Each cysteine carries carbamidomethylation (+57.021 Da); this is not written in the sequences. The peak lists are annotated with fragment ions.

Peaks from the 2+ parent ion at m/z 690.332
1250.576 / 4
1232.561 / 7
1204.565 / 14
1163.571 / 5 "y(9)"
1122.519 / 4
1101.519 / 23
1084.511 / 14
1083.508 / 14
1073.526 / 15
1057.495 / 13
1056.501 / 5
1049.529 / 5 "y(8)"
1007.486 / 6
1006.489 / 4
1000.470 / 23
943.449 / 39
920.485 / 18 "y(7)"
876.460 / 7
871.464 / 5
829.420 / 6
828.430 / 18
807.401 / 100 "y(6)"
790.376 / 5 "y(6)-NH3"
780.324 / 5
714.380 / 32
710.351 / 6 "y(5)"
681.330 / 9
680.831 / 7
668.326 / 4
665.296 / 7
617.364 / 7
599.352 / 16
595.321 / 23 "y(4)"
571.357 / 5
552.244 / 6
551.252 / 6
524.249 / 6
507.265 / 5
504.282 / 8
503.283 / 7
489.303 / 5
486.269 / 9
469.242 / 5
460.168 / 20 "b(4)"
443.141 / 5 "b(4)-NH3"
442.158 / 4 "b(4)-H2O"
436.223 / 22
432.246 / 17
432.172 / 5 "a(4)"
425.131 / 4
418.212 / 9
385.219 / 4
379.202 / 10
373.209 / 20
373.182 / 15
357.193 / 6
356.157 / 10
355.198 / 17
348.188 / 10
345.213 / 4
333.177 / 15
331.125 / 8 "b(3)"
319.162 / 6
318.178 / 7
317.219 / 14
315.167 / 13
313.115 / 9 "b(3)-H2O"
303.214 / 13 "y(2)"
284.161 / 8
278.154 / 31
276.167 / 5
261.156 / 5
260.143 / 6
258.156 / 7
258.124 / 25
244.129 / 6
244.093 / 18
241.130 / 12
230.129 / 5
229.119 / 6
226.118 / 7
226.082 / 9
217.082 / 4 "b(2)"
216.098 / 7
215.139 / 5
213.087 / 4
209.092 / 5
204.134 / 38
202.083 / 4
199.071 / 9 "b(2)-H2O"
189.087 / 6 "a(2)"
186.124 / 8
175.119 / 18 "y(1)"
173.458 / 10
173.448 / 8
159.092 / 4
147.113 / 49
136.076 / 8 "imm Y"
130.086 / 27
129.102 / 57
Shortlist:
1. DTNELPDYEKR [0.90]
Elemental formula: C58H90N16O23; Calculated monoisotopic mass: 1378.6365 Da; Intensity explained: 22%; Bond coverage: 8 of 10; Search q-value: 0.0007; From protein: Organic solvent tolerance protein OstA (HMPREF0397_0253, D5RAL8); Residues: 292-302
Probably mixed in: NSYHCVIGVSGGK (2+), giving y(1) 147.11, b(2) 202.08, y(2) 204.13, y(3) 261.16, y(4) 348.19, y(6) 504.28, y(7) 617.36, y(9) 876.46

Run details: The sample material stems from Fusobacterium nucleatum subsp. nucleatum ATCC 23726. Sample conditions: strain: ATCC 23726; material: cells; genome: NZ_CP028109.1. Digestion was done with trypsin. Spectra were recorded on Orbitrap Fusion using HCD fragmentation.